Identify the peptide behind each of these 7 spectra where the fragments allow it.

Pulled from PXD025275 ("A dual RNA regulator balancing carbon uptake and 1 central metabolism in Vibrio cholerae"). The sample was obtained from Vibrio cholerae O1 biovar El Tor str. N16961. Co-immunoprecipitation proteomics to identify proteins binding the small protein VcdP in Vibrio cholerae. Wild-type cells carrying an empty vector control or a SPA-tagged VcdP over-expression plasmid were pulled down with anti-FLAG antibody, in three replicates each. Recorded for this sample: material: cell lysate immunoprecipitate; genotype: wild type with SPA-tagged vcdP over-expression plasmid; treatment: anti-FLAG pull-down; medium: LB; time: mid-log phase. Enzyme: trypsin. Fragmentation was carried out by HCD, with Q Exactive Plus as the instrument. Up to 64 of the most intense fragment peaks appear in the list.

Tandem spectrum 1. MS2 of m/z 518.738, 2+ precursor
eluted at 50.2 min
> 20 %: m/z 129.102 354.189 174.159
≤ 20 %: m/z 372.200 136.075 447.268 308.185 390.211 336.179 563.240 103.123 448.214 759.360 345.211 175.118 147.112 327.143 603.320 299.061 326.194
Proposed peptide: YNANDNPTK
P(correct): 90%
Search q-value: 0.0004
Identified fragments: 129.102 y1-H2O; 136.075 Y immonium; 147.112 y1; 345.211 y3; 759.360 y7

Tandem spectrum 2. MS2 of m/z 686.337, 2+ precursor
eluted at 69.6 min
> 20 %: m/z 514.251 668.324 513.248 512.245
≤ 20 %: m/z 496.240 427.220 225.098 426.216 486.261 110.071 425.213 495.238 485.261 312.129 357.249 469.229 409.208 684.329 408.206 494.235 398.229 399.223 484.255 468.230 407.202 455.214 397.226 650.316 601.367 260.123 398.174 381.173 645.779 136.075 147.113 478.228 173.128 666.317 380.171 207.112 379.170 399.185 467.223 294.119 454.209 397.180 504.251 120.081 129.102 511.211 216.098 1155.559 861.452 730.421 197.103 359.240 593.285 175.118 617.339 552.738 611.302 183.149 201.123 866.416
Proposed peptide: (pyro)-QVGEGGMLLSGGQR
P(correct): 90%
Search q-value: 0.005
Identified fragments: 175.118 y1; 504.251 y5; 511.211 b6; 617.339 y6; 730.421 y7; 861.452 y8

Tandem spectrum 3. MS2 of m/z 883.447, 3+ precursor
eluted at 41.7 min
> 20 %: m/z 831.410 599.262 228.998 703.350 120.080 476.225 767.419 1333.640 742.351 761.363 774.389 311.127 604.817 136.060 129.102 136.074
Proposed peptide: AMDVETISTGSLSLDIALGAGGLPM(ox)GR
P(correct): 60%
Runners-up: other (40%)
Identified fragments: 476.225 y4; 703.350 y7; 742.351 b7-H2O; 767.419 y9-CH4SO; 774.389 y8; 831.410 y9

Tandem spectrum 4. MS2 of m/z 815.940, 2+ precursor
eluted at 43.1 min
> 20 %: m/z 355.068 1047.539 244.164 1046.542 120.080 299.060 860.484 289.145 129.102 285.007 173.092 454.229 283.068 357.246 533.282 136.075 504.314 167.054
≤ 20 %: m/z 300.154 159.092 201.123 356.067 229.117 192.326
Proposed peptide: ATLDALDAGALDFLPK
P(correct): 90%
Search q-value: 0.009
Identified fragments: 120.080 F immonium; 129.102 y1-H2O; 173.092 b2; 244.164 y2; 300.154 LDA internal; 357.246 y3; 454.229 b5-H2O; 504.314 y4; 860.484 y8; 1046.542 y10; 1047.539 y10 13C

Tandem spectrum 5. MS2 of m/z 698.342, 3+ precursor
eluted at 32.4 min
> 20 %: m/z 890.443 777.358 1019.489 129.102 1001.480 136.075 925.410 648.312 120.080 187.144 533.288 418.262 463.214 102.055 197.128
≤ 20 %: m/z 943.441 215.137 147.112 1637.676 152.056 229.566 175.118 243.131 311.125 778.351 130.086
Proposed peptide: QLTEETGTTIEIEDDGTIK
P(correct): 90%
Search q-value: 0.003
Identified fragments: 102.055 E immonium; 129.102 y1-H2O; 130.086 y1-NH3; 147.112 y1; 187.144 LT-CO internal; 197.128 LT-H2O internal; 215.137 LT internal; 243.131 IE internal; 418.262 y4; 533.288 y5; 648.312 y6; 777.358 y7; 890.443 y8; 943.441 b9-H2O; 1001.480 y9-H2O; 1019.489 y9

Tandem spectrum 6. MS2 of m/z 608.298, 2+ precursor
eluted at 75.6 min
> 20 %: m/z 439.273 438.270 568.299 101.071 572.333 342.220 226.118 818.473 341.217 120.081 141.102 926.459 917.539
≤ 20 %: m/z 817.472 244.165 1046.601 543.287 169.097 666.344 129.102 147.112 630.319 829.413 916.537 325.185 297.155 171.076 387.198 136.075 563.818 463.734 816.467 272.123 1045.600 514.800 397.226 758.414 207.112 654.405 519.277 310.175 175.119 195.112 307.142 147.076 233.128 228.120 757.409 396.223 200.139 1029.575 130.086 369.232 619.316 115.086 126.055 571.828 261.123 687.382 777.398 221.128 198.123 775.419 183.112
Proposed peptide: STTPYFGEVSK
P(correct): 90%
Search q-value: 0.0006
Identified fragments: 120.081 F immonium; 129.102 y1-H2O; 130.086 y1-NH3; 136.075 Y immonium; 147.112 y1; 171.076 b2-H2O; 272.123 b3-H2O; 463.734 y8^2+; 519.277 y5; 666.344 y6; 829.413 y7; 926.459 y8

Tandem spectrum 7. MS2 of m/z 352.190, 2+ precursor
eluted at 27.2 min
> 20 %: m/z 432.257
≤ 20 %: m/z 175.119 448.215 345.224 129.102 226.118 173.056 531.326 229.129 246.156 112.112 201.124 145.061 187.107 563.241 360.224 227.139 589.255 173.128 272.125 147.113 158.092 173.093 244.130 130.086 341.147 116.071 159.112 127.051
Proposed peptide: DGVSVAR
P(correct): 99%
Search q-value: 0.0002
Identified fragments: 145.061 a2; 158.092 y1-NH3; 159.112 VS-CO internal; 173.056 b2; 175.119 y1; 187.107 VS internal; 229.129 y2-NH3; 244.130 a3; 246.156 y2; 272.125 b3; 341.147 b4-H2O; 345.224 y3; 432.257 y4; 531.326 y5